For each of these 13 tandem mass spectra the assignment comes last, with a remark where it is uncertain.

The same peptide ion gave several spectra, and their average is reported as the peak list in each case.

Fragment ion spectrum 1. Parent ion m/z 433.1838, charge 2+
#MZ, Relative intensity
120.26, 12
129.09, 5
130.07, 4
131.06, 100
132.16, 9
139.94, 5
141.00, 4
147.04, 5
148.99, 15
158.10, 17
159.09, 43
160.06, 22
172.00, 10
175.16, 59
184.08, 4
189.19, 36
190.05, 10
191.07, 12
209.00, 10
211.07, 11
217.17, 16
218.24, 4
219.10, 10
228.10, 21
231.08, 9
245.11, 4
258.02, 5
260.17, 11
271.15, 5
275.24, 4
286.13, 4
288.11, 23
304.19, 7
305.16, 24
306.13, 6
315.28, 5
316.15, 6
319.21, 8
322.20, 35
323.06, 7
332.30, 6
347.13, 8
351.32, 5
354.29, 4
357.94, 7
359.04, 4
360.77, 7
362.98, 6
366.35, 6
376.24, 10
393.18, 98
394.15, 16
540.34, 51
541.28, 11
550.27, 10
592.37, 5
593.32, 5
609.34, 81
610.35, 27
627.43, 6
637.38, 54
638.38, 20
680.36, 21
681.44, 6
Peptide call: SAS[+79.9663]FAFR
How sure: 0.75
Other contenders: S[+79.9663]ASFAFR [0.20]
The site of the modification is ambiguous.
Fragment annotation (first sequence):
ion	m/z
a2+	131.06
y3+	393.18
y5-H3PO4+	609.34
y1+	175.16
y4+	540.34
b2+	159.09
y2+	322.20
y5-H3PO4+ M+1	610.35
y2-NH3+ or y5-H3PO4++	305.16
y6-H3PO4+	680.36
b3-H3PO4+	228.10
y1-NH3+	158.10
y3+ M+1	394.15
y4+ M+1	541.28
y3-NH3+	376.24
y2-H2O+	304.19
y6-H3PO4+ M+1	681.44
b6-H3PO4+	593.32

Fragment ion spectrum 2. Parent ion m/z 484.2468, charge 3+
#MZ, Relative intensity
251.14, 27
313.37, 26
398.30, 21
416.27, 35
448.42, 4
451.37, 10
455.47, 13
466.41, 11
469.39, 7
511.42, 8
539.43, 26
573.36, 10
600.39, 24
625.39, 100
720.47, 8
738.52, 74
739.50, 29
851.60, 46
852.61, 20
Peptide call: SPMFHLLSPEHR
How sure: 0.90
Theoretical neutral mass: 1449.7187 Da
Fragment annotation:
ion	m/z
y5+	625.39
y6+	738.52
y7+	851.60
y6+ M+1	739.50
y5++	313.37
b5+	600.39
y7+ M+1	852.61
y11+++	455.47
y6-H2O+	720.47
b8-H2O++	448.42

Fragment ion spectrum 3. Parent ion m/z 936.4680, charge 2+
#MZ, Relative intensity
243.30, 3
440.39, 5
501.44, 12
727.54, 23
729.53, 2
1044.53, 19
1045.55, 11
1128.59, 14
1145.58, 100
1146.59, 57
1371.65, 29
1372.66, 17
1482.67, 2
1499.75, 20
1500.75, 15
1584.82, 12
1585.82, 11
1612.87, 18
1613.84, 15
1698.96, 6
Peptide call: RFQGYNDYTPEQLIK
How sure: 0.90
Theoretical neutral mass: 1870.9214 Da
Fragment annotation:
ion	m/z
b9+	1145.58
b9+ M+1	1146.59
b11+	1371.65
y6+	727.54
b12+	1499.75
b8+	1044.53
b13+	1612.87
b11+ M+1	1372.66
b12+ M+1	1500.75
b13+ M+1	1613.84
b9-NH3+	1128.59
a13+	1584.82
y4+	501.44
b8+ M+1	1045.55
y14-NH3+	1698.96
y2-NH3+	243.30
b12-NH3+	1482.67

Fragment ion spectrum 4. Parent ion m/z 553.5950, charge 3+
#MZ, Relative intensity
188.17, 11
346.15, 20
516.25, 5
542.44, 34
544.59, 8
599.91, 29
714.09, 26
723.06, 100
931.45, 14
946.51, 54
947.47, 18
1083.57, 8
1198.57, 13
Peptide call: TLFVDHSC[+57.0215]GQPNGAR
How sure: 0.90
Theoretical neutral mass: 1657.7631 Da
Fragment annotation:
ion	m/z
y13++	723.06
y9+	946.51
y10++	542.44
y11++	599.91
y13-H2O++	714.09
y9+ M+1	947.47
y11+	1198.57
y10+	1083.57

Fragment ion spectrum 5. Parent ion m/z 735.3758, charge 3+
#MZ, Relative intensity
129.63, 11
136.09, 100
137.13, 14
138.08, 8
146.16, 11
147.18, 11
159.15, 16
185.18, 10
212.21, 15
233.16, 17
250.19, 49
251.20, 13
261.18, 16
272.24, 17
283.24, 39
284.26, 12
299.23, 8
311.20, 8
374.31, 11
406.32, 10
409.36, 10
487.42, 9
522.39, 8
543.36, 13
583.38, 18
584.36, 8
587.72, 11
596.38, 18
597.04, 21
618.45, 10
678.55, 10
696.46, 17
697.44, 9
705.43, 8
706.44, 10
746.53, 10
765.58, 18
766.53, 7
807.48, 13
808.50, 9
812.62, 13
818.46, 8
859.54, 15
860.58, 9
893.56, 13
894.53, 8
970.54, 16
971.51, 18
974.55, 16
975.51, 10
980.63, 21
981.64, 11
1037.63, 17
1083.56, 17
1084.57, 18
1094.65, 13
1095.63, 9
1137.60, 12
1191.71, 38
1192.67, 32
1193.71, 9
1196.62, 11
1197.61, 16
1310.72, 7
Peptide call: SVQM[+15.9949]GTLFSSLGSQGSVLHPR
How sure: 0.90
Theoretical neutral mass: 2203.1056 Da
Fragment annotation:
ion	m/z
y9+	980.63
y7+	765.58
y10+	1037.63
y2+	272.24
a2+	159.15
y8+	893.56
y9+ M+1	981.64
y3+	409.36
y4+	522.39
y8+ M+1	894.53
a7+	705.43
y7+ M+1	766.53

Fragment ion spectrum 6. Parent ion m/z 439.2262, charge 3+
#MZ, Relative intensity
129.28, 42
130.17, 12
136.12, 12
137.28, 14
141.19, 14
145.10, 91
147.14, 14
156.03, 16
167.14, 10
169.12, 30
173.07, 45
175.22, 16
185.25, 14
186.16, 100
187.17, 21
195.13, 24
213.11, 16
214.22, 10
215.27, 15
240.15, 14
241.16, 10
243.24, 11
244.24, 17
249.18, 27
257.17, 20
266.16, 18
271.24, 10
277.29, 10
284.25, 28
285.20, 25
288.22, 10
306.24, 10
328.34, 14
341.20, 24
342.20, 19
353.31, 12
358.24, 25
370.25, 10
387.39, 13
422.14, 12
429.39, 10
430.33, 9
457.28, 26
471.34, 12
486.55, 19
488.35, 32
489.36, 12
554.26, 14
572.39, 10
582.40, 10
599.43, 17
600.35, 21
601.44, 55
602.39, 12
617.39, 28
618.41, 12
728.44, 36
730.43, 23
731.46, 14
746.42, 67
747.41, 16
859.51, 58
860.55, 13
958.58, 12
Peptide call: TAANVIEEFGHK
How sure: 0.99
Theoretical neutral mass: 1314.6568 Da
Fragment annotation:
ion	m/z
a2+	145.10
y6+	746.42
y7+	859.51
b2+	173.07
y4+	488.35
y2+	284.25
y5+	617.39
b5+	457.28
b4+	358.24
y5-NH3+	600.35
b3+	244.24
y6+ M+1	747.41
y1+	147.14
y7+ M+1	860.55
y5+ M+1	618.41
y4+ M+1	489.36
y8+	958.58
y10++	572.39

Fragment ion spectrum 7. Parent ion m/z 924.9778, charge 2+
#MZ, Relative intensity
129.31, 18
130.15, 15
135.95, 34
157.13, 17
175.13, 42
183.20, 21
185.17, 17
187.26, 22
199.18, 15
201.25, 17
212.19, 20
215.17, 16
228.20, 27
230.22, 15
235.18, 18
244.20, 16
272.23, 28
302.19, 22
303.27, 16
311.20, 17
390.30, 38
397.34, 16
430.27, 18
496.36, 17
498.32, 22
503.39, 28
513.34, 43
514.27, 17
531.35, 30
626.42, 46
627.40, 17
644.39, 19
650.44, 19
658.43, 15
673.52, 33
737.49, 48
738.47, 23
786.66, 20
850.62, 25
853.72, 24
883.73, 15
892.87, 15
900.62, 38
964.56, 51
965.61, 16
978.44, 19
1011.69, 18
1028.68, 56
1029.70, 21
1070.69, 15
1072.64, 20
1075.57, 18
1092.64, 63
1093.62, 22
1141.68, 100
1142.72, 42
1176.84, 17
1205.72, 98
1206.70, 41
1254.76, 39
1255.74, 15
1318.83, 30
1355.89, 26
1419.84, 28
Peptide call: SDVQTILQNLSM[+15.9949]LSQR
How sure: 0.99
Theoretical neutral mass: 1847.9411 Da
Fragment annotation:
ion	m/z
y10+	1205.72
y9+	1092.64
y8+	964.56
y6+	737.49
b6-H2O+	626.42
b5-H2O+	513.34
a2+ or y1+	175.13
y10+ M+1	1206.70
y3+	390.30
y11+	1318.83
b5+	531.35
y12+	1419.84
y4+	503.39
y7+	850.62
y6+ M+1	738.47
b3+	302.19
y9+ M+1	1093.62
y5+	650.44
b6+	644.39
b4+	430.27
y9-NH3+	1075.57
b2-H2O+	185.17
y1-H2O+	157.13
y8+ M+1	965.61
y2+	303.27

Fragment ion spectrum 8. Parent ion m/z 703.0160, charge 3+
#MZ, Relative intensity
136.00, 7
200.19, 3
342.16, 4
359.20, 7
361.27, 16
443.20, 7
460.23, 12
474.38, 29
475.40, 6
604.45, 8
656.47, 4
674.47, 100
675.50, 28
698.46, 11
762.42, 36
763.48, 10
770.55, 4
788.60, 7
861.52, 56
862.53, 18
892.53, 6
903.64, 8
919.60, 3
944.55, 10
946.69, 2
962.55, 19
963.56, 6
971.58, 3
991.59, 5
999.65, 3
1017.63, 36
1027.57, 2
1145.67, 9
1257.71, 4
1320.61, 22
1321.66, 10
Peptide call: SM[+15.9949]LREEVTQDDIAEIVSR
How sure: 0.90
Theoretical neutral mass: 2106.0263 Da
Fragment annotation:
ion	m/z
y6+	674.47
b7+	861.52
y9+	1017.63
b6+	762.42
y4+	474.38
y6+ M+1	675.50
b11+	1320.61
b8+	962.55
b7+ M+1	862.53
y3+	361.27
b11+ M+1	1321.66
b8-H2O+	944.55
b6+ M+1	763.48
y10+	1145.67
b8+ M+1	963.56
y4+ M+1	475.40
y6-H2O+	656.47
y7-NH3+	770.55
y9-H2O+	999.65

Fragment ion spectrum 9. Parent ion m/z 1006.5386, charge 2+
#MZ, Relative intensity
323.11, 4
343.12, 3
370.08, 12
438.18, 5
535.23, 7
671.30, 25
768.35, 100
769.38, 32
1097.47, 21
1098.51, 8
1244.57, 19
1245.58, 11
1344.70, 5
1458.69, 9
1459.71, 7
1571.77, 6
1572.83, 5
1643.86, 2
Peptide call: VAQAALDVFTVEPPPKDSK
How sure: 0.90
Theoretical neutral mass: 2011.0626 Da
Fragment annotation:
ion	m/z
y7+ or b8+	768.35
y6+	671.30
y10+	1097.47
y11+ or b12+	1244.57
b4+	370.08
y13+	1458.69
y13+ M+1	1459.71
y14+	1571.77
y14+ M+1	1572.83

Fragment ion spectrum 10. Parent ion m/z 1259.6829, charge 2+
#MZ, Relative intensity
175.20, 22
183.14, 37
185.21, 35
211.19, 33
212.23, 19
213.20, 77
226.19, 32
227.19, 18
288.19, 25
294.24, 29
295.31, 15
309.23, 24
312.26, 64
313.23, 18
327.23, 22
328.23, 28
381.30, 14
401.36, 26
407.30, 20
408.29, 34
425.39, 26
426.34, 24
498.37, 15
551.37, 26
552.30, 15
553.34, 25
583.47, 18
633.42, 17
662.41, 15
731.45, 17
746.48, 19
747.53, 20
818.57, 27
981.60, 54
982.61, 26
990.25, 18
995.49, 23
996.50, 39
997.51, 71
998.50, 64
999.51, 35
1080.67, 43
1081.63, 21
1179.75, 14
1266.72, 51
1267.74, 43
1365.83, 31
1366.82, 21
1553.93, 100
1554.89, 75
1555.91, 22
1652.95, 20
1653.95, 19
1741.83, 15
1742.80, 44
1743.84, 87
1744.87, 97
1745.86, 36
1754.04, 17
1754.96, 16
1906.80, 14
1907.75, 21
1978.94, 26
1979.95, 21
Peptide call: VLVLDPQTVGMVSVVYSQSDLLR
How sure: 0.99
Theoretical neutral mass: 2517.3513 Da
Fragment annotation:
ion	m/z
y14+	1553.93
b2+	213.20
y14+ M+1	1554.89
b3+	312.26
y8+	981.60
y11+	1266.72
y11+ M+1	1267.74
y9+	1080.67
a2+	185.21
y12+	1365.83
b3-H2O+	294.24
y7+	818.57
y8+ M+1	982.61
y3+	401.36
b4+	425.39
y2+	288.19
y1+	175.20
y9+ M+1	1081.63
y12+ M+1	1366.82
b7-H2O+	747.53
b4-H2O+	407.30
y15+	1652.95
y15+ M+1	1653.95
y18++	990.25
y16+	1754.04
y6+	731.45
y16+ M+1	1754.96
y4-H2O+	498.37
y10+	1179.75

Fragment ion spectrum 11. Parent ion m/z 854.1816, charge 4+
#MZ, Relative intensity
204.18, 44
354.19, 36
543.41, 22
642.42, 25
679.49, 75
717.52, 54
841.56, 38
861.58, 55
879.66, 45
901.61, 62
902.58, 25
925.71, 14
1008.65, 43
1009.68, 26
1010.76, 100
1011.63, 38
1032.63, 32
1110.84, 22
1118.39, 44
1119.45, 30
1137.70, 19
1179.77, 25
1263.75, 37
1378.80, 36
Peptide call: SHEVLITVEEGSIGGFGSHVAQFMALDGLLDGK
How sure: 0.90
Theoretical neutral mass: 3412.6973 Da
Fragment annotation:
ion	m/z
y20++	1010.76
b6+	679.49
y9+	901.61
b8-H2O+	861.58
y7+	717.52
b8+	879.66
y2+	204.18
b22++	1118.39
b9+	1008.65
b12-H2O+	1263.75
y13+	1378.80
b3+	354.19
y10+	1032.63
b9+ M+1	1009.68
y9+ M+1	902.58
y11+	1179.77
y22++	1110.84
b10+	1137.70

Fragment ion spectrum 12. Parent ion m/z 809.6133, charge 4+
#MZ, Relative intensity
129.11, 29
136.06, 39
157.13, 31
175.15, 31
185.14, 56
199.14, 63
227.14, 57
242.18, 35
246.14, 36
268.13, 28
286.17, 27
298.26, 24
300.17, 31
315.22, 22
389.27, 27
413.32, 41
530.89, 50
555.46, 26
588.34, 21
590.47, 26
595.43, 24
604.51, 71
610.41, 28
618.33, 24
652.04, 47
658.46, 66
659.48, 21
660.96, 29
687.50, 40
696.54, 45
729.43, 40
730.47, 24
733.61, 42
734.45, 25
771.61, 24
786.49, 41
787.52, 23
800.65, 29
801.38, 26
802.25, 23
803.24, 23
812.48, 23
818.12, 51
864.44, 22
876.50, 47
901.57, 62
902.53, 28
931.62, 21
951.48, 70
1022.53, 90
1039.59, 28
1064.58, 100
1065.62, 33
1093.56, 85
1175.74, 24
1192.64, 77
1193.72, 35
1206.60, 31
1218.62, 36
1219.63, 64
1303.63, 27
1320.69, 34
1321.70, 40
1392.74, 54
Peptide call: RYMHLTEEFLAENPSM[+15.9949]C[+57.0215]AYM[+15.9949]APSLDAR
How sure: 0.99
Theoretical neutral mass: 3234.4243 Da
Protein: Chalcone synthase C2 (C2, P24825)
Fragment annotation:
ion	m/z
b9++	604.51
y6+	658.46
b13++	818.12
b8++	530.89
y8+	876.50
b11++	696.54
y7+	729.43
immonium Y	136.06
y2+	246.14
b10+	1320.69
y1-H2O+	157.13
y1+	175.15
b10++	660.96
a1+	129.11
y9+	1039.59
b10-NH3+	1303.63
y14++	801.38
y7+ M+1	730.47
y6+ M+1	659.48
b4+	588.34
b7+	931.62

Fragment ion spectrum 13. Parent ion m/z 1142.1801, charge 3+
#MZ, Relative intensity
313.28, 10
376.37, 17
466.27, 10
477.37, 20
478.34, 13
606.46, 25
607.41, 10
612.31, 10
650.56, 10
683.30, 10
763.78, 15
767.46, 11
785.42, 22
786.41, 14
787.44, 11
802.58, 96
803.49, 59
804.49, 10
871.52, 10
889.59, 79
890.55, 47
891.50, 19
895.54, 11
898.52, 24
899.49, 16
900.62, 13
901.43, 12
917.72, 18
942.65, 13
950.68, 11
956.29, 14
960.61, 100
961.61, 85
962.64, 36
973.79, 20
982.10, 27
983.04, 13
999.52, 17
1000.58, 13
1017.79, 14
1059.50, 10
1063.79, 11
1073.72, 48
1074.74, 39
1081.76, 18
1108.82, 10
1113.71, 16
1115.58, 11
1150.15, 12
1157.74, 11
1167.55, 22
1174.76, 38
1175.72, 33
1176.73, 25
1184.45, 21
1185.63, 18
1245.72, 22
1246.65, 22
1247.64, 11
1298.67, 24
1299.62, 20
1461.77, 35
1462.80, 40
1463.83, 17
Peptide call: TGGDDTTHITNAN[+0.9840]YGSNNESEATIASPVETTQK
How sure: 0.50
Other contenders: TGGDDTTHITN[+0.9840]ANYGSNNESEATIASPVETTQK [0.20]; TGGDDTTHITNANYGSNN[+0.9840]ESEATIASPVETTQK [0.15]; TGGDDTTHITNANYGSN[+0.9840]NESEATIASPVETTQK [0.10]
The site of the modification is ambiguous.
Fragment annotation (first sequence):
ion	m/z
y9+	960.61
y7+	802.58
y8+	889.59
y7+ M+1	803.49
y10+	1073.72
y8+ M+1	890.55
b14+	1462.80
y10+ M+1	1074.74
y11+	1174.76
y14+	1461.77
y11+ M+1	1175.72
y19++	982.10
y5+	606.46
b9+	898.52
b23-H2O++ or b12-NH3+	1167.55
y12+	1245.72
b8+	785.42
y4+	477.37
b21-H2O++	1081.76
y3+	376.37
b10+	999.52
b14+ M+1	1463.83
b11+	1113.71
b9+ M+1	899.49
b8+ M+1	786.41
b10+ M+1	1000.58
y9-H2O+	942.65
b8-H2O+	767.46
y11-NH3+	1157.74
y20++	1063.79
b4-H2O+	313.28
y8-H2O+	871.52
y5+ M+1	607.41
y32+++	1108.82
b13++	650.56

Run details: The sample was sourced from Zea mays. Fragmentation: HCD. Low-resolution MS/MS; allow 0.5 m/z on fragment masses.